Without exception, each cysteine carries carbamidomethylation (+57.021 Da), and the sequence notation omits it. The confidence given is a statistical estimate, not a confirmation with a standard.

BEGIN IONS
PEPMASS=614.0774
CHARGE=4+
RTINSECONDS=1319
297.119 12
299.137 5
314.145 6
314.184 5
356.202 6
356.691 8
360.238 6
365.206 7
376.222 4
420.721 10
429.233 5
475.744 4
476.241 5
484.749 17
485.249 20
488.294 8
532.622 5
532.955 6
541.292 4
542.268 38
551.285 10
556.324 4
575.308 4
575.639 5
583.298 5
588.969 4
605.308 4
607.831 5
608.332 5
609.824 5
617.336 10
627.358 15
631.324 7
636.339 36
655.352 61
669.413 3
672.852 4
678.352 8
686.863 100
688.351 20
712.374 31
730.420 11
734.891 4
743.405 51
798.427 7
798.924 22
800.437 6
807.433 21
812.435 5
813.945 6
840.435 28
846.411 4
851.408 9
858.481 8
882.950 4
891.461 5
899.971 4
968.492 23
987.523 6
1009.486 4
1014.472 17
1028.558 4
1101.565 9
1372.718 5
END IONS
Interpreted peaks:
y3 +GRK	360.238
y4 +Q	488.294
y5 +E	617.336
y6 +L	730.420
y7 +Q	858.481
y8 +E	987.523
y9 +N	1101.565
y9²⁺	551.285
y10²⁺ +L	607.831
y11²⁺ +G	636.339
y12 +T	1372.718
y12²⁺	686.863
y13²⁺ +I	743.405
y14²⁺ +Q	807.433
y16²⁺ +GQ	899.971
b3 +RQA	356.202
b4 +E	485.249
b5 +G	542.268
b6 +L	655.352
b7 +G	712.374
b7²⁺	356.691
b8 +Q	840.435
b8²⁺	420.721
b9 +Q	968.492
b9²⁺	484.749
b10²⁺ +I	541.292
y12-NH3²⁺	678.352
y13-NH3²⁺	734.891
y14-H2O²⁺	798.427
y14-NH3²⁺	798.924
y16-NH3²⁺	891.461
b9-H2O²⁺	475.744
b9-NH3²⁺	476.241
b11-NH3²⁺	583.298
a6	627.358
a8	812.435
prec-NH3⁴⁺	609.824
internal GQQ	314.145
y10²⁺ isotope	608.332
First choice: RQAEGLGQQITGLNEQLEQGRK
Chance of being right: 0.99
Other contenders: none
Chemical formula: C101H173N35O36; Theoretical neutral mass: 2452.2782 Da; Share of listed intensity explained: 80%; Bonds covered: 17 of 21; Protein: Adventurous-gliding motility protein Z (aglZ, Q1D823); Position in protein: 1063-1084; Organism: Myxococcus xanthus; Observed mass: 2452.280 Da; Order not fixed by the main ion series: R1-A3, G20-K22
Further peaks fit a co-eluting peptide: IVYYGPGLCGK (2+), giving b3 376.222, y6 631.324, y8 851.408, y9 1014.472

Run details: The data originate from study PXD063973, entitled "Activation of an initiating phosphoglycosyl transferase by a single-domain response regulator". The sample was obtained from Myxococcus xanthus DK 1622. Experimental condition: strain: DK1622 background; material: cells. Peptides were produced with trypsin as the protease. Fragmentation: HCD; instrument: Orbitrap Exploris 480.